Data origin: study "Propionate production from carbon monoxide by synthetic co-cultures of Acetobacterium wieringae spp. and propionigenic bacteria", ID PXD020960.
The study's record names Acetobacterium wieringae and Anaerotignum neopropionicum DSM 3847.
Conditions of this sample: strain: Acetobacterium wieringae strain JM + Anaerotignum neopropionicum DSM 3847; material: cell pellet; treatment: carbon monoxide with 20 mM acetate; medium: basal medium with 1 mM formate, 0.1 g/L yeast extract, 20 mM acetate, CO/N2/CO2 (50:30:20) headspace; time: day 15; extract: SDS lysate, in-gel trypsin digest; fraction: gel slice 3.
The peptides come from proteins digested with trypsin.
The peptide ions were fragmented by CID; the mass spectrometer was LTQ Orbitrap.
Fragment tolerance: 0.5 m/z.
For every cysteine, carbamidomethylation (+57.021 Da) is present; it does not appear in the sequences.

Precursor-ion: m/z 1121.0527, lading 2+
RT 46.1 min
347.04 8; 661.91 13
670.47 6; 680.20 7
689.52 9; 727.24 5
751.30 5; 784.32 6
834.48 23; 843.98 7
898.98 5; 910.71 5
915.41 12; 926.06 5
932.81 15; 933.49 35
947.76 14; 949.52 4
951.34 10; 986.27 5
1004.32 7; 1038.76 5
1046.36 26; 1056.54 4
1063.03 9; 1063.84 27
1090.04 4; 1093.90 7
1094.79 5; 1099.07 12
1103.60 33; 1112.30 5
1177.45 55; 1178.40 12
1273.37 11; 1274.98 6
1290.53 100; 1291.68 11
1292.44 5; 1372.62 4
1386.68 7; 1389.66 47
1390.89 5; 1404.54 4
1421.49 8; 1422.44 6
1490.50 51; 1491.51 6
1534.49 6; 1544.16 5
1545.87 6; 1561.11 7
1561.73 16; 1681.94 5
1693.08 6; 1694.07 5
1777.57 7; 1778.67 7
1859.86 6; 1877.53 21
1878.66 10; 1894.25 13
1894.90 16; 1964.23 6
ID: YAVGGTMATVLNNEMENVSLK
Assignment confidence: 99%
Molecular formula: C95H157N25O33S2
Theoretical neutral mass: 2240.0817 Da
Mass error: +4.1 ppm
Backbone bonds with an ion: 10 of 20
Measured neutral mass: 2240.091 Da
Peptide ends: one end was not made by the enzyme
Fragment annotation: y3 = 347.04 | b7 = 680.20 | y6 = 689.52 | b8 = 751.30 | b9-H2O = 834.48 | y17^2 = 926.06 | b10-H2O = 933.49 | y8 = 949.52 | b10 = 951.34 | b11-H2O or y9-NH3 = 1046.36 | y10 = 1177.45 | y11 = 1290.53 | y11+i = 1291.68 | y12-NH3 = 1372.62 | y12 = 1389.66 | b14-NH3 = 1404.54 | b14 = 1421.49 | b14+i = 1422.44 | y13 = 1490.50 | y13+i = 1491.51 | b15-H2O = 1534.49 | y14 = 1561.73 | b17-H2O = 1777.57 | b18 = 1894.90